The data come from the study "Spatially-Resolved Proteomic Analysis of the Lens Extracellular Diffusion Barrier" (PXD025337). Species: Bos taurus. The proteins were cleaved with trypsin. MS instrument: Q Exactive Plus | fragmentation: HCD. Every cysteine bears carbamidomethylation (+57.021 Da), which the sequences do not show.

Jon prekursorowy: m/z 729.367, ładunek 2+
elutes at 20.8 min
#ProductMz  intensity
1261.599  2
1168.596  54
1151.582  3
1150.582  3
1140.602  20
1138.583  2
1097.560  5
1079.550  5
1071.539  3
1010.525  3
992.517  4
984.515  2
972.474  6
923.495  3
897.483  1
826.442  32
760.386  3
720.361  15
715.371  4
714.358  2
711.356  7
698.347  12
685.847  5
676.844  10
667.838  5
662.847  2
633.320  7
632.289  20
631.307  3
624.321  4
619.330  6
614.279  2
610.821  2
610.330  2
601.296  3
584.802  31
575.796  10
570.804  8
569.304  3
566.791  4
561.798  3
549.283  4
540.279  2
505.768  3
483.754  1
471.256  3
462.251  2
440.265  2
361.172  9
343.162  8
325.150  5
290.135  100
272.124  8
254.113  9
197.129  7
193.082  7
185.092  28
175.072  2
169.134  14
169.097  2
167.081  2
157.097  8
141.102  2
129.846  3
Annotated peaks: 193.082 y2 +SS, 290.135 y3 +P, 361.172 y4 +A, 632.289 y7 +PSS, 760.386 y8 +K, 1261.599 y12, 631.307 y12++, 197.129 b2 +PV, 440.265 b4 +SR, 569.304 b5 +E, 698.347 b6 +E, 826.442 b7 +K, 923.495 b8 +P, 462.251 b8++, 1010.525 b9 +S, 505.768 b9++, 1097.560 b10 +S, 549.283 b10++, 1168.596 b11 +A, 584.802 b11++, 676.844 b13++ +PS, 175.072 y2-H2O, 272.124 y3-H2O, 343.162 y4-H2O, 614.279 y7-H2O, 992.517 b9-H2O, 1079.550 b10-H2O, 540.279 b10-H2O++, 1150.582 b11-H2O, 575.796 b11-H2O++, 624.321 b12-H2O++, 667.838 b13-H2O++, 169.134 a2, 1140.602 a11, 720.361 parent-H2O++, 141.102 AP-CO internal, 157.097 PS-CO internal, 167.081 PS-H2O internal, 169.097 AP internal, 185.092 PS internal, 1151.582 b11-H2O isotope
Best hit: PVSREEKPSSAPSS (99%)
Calculated mass: 1456.7158 Da | Explained intensity: 84% | Protein's organism: Bos taurus | Residues whose order the peaks leave open: P1-V2, S3-R4